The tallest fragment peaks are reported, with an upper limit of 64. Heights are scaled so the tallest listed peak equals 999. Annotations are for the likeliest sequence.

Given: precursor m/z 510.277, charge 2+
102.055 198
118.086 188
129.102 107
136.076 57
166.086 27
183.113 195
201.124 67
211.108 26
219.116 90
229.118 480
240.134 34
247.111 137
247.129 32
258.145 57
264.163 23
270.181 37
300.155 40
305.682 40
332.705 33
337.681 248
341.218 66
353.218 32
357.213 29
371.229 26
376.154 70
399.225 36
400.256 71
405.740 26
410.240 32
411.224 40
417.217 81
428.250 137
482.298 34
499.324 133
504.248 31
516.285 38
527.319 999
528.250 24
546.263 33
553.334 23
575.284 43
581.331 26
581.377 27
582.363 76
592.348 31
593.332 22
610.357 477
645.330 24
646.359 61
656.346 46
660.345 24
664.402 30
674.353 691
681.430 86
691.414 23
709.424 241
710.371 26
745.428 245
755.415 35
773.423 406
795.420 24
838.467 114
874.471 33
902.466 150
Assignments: 118.09 = y1 +V; 247.13 = y2 +E; 258.15 = b2 +KE; 428.25 = b4 +GL; 527.32 = b5 +V; 264.16 = b5^2; 674.35 = b6 +M[Oxidation]; 337.68 = b6^2; 773.42 = b7 +V; 902.47 = b8 +E; 229.12 = y2-18; 240.13 = b2-18; 410.24 = b4-18; 411.22 = b4-17; 610.36 = b6-64; 656.35 = b6-18; 709.42 = b7-64; 755.42 = b7-18; 838.47 = b8-64; 400.26 = a4; 499.32 = a5; 646.36 = a6; 745.43 = a7; 874.47 = a8; 219.12 = int. VM[Oxidation]-28; 247.11 = int. VM[Oxidation]; 270.18 = int. GLV; 300.16 = int. EGL; 376.15 = int. M[Oxidation]VE; 399.23 = int. EGLV; 417.22 = int. GLVM[Oxidation]; 102.06 = imm E
Shortlist: {"KEGLVM[Oxidation]VEV": "very high"}
Calculated mass: 1018.5369 Da
Share of listed intensity explained: 80%
Bonds covered: 6 of 8
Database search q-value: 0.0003
Protein's organism: Homo sapiens
Precursor neutral mass: 1018.539 Da
Order not shown by the fragments: K1-E2, G3-L4

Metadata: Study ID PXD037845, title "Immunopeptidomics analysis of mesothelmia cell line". The sample comes from Homo sapiens. Cryomilled cells lysed in IGEPAL buffer; HLA-I complexes captured with W6/32 antibody, eluted with 10% acetic acid, RP-HPLC fractionated into 48 fractions concatenated to 10; nanoLC C18 Orbitrap Fusion DDA, HCD, no enzyme. The peptides under study were measured in the absence of a protease digestion step. Spectra from Orbitrap Fusion.